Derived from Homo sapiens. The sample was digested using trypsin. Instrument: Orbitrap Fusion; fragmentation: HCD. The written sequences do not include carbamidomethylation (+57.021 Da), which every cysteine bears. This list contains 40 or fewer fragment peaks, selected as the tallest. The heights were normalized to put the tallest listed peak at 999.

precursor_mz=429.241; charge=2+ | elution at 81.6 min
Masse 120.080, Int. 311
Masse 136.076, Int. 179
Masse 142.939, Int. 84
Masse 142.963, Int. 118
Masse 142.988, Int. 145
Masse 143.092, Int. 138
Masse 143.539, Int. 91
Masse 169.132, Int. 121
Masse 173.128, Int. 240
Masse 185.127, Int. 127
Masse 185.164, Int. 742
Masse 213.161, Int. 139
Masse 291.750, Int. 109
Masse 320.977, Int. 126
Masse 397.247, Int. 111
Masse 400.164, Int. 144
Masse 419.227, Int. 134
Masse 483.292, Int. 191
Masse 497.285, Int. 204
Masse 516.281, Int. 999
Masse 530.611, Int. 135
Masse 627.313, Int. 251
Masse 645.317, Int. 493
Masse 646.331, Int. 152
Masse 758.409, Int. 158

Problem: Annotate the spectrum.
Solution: y1 +R[+10.0083] 185.13 | y3 +FS 419.23 | y4 +P 516.28 | y5 +E 645.32 | y6 +I 758.41 | b2 +VI 213.16 | y5-18 627.31 | a2 185.16 | imm F 120.08

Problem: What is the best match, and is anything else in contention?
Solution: VIEPFSR[+10.0083] (99%)